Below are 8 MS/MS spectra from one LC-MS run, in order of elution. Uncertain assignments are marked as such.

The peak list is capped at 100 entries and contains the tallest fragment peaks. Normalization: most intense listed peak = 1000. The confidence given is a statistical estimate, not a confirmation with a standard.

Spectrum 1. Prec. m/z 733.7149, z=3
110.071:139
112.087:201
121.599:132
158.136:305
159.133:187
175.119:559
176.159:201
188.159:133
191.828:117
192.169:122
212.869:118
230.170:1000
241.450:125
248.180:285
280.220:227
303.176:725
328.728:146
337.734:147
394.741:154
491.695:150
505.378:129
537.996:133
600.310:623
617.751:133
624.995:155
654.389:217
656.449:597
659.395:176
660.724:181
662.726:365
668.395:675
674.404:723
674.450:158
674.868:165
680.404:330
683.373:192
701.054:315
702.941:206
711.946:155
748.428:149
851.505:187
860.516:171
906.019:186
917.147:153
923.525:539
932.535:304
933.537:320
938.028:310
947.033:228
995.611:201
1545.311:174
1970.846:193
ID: (+229.16)-K(+229.16)S(+79.97)PHSK(+229.16)S(+79.97)PAEQR (65%); else (+229.16)-K(+229.16)SPHS(+79.97)K(+229.16)S(+79.97)PAEQR (15%); else (+229.16)-K(+229.16)S(+79.97)PHS(+79.97)K(+229.16)SPAEQR (10%)
The fragments leave the site open.
Organism: Homo sapiens
Assignments for the leading candidate:
175.119  y1
303.176  y2
600.310  y5
656.449  b2-98
328.728  b2-98^2
701.054  prec-98^3
110.071  H immonium
112.087  R-17 immonium
230.170  whole tag

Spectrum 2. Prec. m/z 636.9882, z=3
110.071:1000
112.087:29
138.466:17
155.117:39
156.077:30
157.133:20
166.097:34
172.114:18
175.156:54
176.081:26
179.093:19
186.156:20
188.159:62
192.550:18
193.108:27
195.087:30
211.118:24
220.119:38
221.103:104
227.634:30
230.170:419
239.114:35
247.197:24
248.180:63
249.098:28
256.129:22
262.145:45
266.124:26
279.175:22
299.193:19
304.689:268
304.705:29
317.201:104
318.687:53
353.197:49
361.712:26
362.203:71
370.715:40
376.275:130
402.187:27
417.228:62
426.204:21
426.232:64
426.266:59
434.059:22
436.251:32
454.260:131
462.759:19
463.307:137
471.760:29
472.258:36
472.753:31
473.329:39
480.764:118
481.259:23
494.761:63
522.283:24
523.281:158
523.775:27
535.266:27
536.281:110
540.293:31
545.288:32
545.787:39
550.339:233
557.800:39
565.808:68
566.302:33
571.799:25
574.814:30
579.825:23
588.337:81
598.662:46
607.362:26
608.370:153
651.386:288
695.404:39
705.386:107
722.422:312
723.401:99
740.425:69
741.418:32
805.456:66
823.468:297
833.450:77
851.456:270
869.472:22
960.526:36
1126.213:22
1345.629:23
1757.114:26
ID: (+229.16)-SHS(+79.97)LSQHTATSSK(+229.16) (99%)
Formula: C71[13C]8H132N21[15N]2O29P; Intensity explained: 68%; Backbone bonds with an ion: 9 of 12; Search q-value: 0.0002; Organism: Homo sapiens
Assignments:
376.275  y1
463.307  y2
550.339  y3
651.386  y4
722.422  y5
361.712  y5^2
823.468  y6
960.526  y7
480.764  y7^2
317.201  b1
454.260  b2
227.634  b2^2
353.197  y5-17^2
805.456  y6-18
471.760  y7-18^2
472.258  y7-17^2
536.281  y8-17^2
436.251  b2-18
523.281  b3-98
262.145  b3-98^2
318.687  b4-98^2
723.401  b5-98
362.203  b5-98^2
402.187  b5-18^2
851.456  b6-98
426.232  b6-98^2
494.761  b7-98^2
545.288  b8-98^2
426.266  a2
211.118  internal HT-28
221.103  internal HT-18
239.114  internal HT
266.124  internal QH
110.071  H immonium
230.170  whole tag
545.787  b8-98^2 isotope

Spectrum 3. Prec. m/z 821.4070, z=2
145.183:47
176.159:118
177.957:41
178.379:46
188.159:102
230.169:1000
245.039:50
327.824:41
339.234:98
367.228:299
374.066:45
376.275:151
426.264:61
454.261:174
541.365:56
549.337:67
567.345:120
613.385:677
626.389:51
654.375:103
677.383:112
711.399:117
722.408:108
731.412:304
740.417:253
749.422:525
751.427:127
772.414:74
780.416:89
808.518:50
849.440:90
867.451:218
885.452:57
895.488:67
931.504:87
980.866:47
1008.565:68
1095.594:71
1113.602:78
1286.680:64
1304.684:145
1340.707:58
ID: (+229.16)-HSLSGSS(+79.97)PGM(+15.99)K(+229.16) (65%); else (+229.16)-HSLSGS(+79.97)SPGM(+15.99)K(+229.16) (35%)
The fragments leave the site open.
Organism: Homo sapiens
Assignments for the leading candidate:
376.275  y1
677.383  y4
367.228  b1
454.261  b2
567.345  b3
654.375  b4
711.399  b5
613.385  y4-64
549.337  b3-18
780.416  b6-18
867.451  b7-98
339.234  a1
426.264  a2
772.414  prec-98^2
230.169  whole tag

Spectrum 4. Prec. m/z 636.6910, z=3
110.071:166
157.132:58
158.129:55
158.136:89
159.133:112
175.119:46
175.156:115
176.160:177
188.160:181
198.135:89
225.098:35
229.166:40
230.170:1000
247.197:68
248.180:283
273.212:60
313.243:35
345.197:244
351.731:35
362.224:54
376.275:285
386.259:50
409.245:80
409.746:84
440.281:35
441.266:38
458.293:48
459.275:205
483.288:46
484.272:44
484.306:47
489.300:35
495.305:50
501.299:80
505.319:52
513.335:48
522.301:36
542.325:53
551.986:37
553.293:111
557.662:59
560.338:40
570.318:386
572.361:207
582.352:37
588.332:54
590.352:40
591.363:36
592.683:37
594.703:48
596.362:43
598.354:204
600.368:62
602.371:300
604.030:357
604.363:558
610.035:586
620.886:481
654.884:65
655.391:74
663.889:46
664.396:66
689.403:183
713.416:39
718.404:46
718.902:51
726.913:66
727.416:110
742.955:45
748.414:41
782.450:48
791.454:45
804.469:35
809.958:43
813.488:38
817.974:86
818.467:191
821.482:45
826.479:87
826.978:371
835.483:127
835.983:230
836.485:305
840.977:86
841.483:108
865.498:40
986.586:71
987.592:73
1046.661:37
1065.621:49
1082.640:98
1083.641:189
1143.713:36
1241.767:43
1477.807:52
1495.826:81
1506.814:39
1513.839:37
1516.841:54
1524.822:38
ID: (+229.16)-DRS(+79.97)PPK(+229.16)SPEK(+229.16) (99%)
Formula: C72[13C]12H142N18[15N]3O26P; Intensity explained: 38%; Backbone bonds with an ion: 9 of 9; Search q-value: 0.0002; Organism: Homo sapiens
Assignments:
376.275  y1
505.319  y2
602.371  y3
689.403  y4
1046.661  y5
1143.713  y6
572.361  y6^2
620.886  y7^2
345.197  b1
501.299  b2
655.391  y8-98^2
483.288  b2-18
484.272  b2-17
570.318  b3-98
604.030  prec-98^3
865.498  internal PPK(+229.16)SPE
230.170  whole tag
604.363  prec-98^3 isotope

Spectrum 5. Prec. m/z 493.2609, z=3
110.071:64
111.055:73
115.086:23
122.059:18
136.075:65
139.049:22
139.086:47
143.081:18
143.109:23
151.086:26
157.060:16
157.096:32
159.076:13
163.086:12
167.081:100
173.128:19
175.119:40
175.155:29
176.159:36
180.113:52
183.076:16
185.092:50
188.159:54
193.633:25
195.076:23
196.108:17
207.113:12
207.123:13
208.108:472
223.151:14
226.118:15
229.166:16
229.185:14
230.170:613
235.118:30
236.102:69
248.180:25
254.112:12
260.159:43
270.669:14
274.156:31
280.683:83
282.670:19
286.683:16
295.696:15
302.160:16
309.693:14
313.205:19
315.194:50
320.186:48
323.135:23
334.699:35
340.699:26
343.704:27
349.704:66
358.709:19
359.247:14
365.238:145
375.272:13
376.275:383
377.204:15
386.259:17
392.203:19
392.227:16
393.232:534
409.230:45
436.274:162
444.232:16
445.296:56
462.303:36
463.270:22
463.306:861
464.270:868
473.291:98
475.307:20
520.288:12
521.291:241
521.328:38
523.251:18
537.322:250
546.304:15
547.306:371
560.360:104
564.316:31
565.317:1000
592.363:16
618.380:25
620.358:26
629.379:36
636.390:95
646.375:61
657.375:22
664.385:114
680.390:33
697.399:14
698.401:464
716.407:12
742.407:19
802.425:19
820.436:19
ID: (+229.16)-YATVSS(+79.97)PSK(+229.16) (95%)
Formula: C57[13C]8H107N12[15N]2O22P; Intensity explained: 67%; Backbone bonds with an ion: 7 of 8; Organism: Homo sapiens
Assignments:
376.275  y1
463.306  y2
560.360  y3
280.683  y3^2
393.232  b1
464.270  b2
565.317  b3
664.385  b4
359.247  y1-17
445.296  y2-18
223.151  y2-18^2
629.379  y4-98
315.194  y4-98^2
716.407  y5-98
358.709  y5-98^2
547.306  b3-18
646.375  b4-18
820.436  b6-98
365.238  a1
436.274  a2
537.322  a3
636.390  a4
157.096  internal PS-28
167.081  internal PS-18
185.092  internal PS
136.075  Y immonium
230.170  whole tag

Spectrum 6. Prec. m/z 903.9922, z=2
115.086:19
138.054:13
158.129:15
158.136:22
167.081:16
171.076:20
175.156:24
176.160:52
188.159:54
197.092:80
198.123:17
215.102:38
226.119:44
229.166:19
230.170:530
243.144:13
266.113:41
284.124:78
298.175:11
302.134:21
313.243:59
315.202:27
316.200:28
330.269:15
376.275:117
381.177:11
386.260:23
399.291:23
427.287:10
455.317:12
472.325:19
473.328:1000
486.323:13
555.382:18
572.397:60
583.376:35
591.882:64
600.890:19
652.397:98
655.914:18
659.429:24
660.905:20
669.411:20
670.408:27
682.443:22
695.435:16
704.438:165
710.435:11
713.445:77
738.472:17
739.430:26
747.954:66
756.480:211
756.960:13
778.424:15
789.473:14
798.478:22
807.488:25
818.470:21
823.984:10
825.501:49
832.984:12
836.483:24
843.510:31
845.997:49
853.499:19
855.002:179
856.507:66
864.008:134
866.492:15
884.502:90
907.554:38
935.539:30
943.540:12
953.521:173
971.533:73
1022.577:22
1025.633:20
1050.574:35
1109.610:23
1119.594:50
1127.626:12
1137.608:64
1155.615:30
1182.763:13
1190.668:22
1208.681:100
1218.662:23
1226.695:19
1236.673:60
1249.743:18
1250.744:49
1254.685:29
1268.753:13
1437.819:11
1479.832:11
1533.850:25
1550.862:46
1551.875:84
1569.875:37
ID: (+42.01)-ATSPQK(+229.16)S(+79.97)PSVPK(+229.16) (99%)
Formula: C71[13C]8H134N17[15N]2O26P; Intensity explained: 63%; Backbone bonds with an ion: 8 of 11; Organism: Homo sapiens
Assignments:
376.275  y1
473.328  y2
572.397  y3
659.429  y4
756.480  y5
215.102  b2
302.134  b3
884.502  b6
455.317  y2-18
738.472  y5-18
825.501  y6-98
1182.763  y7-98
591.882  y7-98^2
655.914  y8-98^2
704.438  y9-98^2
747.954  y10-98^2
798.478  y11-98^2
197.092  b2-18
284.124  b3-18
381.177  b4-18
866.492  b6-18
953.521  b7-98
1050.574  b8-98
1137.608  b9-98
1236.673  b10-98
856.507  a6
855.002  prec-98^2
198.123  internal PQ-28
226.119  internal PQ
486.323  internal QK(+229.16)
583.376  internal PQK(+229.16)
670.408  internal SPQK(+229.16)
230.170  whole tag

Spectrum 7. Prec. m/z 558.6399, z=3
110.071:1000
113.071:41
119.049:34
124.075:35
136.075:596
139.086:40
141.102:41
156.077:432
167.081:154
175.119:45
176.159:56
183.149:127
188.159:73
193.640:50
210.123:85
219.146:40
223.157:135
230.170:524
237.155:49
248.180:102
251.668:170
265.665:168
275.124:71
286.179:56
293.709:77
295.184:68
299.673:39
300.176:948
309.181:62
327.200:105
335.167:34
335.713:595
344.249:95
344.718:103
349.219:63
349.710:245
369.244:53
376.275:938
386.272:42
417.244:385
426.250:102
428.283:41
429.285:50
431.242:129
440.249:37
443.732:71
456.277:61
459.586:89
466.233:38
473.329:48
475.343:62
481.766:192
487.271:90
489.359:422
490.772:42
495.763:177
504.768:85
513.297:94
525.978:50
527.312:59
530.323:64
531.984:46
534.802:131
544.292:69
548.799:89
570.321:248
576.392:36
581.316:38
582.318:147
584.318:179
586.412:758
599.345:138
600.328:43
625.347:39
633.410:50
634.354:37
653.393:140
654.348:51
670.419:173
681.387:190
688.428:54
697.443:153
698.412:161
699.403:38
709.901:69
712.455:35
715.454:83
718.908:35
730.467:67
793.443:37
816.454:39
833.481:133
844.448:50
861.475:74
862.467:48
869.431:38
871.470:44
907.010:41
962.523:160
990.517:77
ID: (+229.16)-RSGS(+79.97)VYEPLK(+229.16) (99%)
Formula: C66[13C]8H123N16[15N]2O23P; Intensity explained: 44%; Backbone bonds with an ion: 7 of 9; Organism: Homo sapiens
Assignments:
376.275  y1
489.359  y2
586.412  y3
293.709  y3^2
715.454  y4
386.272  b1
193.640  b1^2
237.155  b2^2
530.323  b3
265.665  b3^2
697.443  y4-18
456.277  b2-17
513.297  b3-17
599.345  b4-98
300.176  b4-98^2
698.412  b5-98
349.710  b5-98^2
861.475  b6-98
431.242  b6-98^2
990.517  b7-98
495.763  b7-98^2
544.292  b8-98^2
525.978  prec-98^3
136.075  Y immonium
230.170  whole tag

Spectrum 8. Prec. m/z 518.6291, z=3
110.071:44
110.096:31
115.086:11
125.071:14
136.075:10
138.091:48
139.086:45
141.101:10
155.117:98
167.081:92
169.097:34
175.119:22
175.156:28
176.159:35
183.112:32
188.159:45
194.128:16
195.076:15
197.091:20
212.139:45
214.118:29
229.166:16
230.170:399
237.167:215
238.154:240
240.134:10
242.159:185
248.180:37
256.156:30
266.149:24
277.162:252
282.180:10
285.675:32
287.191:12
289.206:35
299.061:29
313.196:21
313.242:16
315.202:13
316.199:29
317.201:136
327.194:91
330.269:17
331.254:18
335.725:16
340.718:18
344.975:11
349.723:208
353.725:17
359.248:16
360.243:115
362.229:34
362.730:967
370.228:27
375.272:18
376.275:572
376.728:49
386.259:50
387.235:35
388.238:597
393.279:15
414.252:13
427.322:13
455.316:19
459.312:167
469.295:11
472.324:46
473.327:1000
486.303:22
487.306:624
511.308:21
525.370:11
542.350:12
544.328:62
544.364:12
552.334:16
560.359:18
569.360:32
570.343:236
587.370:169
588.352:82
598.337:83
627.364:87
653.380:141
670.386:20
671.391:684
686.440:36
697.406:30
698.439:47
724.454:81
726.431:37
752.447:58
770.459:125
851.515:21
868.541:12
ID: (+229.16)-SAVT(+79.97)TVVNPK(+229.16) (55%); else (+229.16)-SAVTT(+79.97)VVNPK(+229.16) (40%)
The fragments leave the site open.
Organism: Homo sapiens
Assignments for the leading candidate:
376.275  y1
473.327  y2
237.167  y2^2
587.370  y3
686.440  y4
317.201  b1
388.238  b2
487.306  b3
359.248  y1-17
455.316  y2-18
569.360  y3-18
285.675  y3-17^2
868.541  y6-18
370.228  b2-18
469.295  b3-18
570.343  b4-98
671.391  b5-98
770.459  b6-98
289.206  a1
360.243  a2
459.312  a3
214.118  internal VN
230.170  whole tag

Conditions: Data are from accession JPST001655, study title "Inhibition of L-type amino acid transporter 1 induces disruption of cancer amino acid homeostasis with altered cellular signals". The biological source of the sample is Homo sapiens. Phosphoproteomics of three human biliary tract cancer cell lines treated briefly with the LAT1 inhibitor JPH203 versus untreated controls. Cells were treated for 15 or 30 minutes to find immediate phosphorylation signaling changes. Recorded for this sample: material: biliary tract cancer cells; strain: KKU-100; time: 30 min; extract: Fe(III)-IMAC phosphopeptide enrichment. Protease for the digest: trypsin. The experiment used Q Exactive as its mass spectrometer.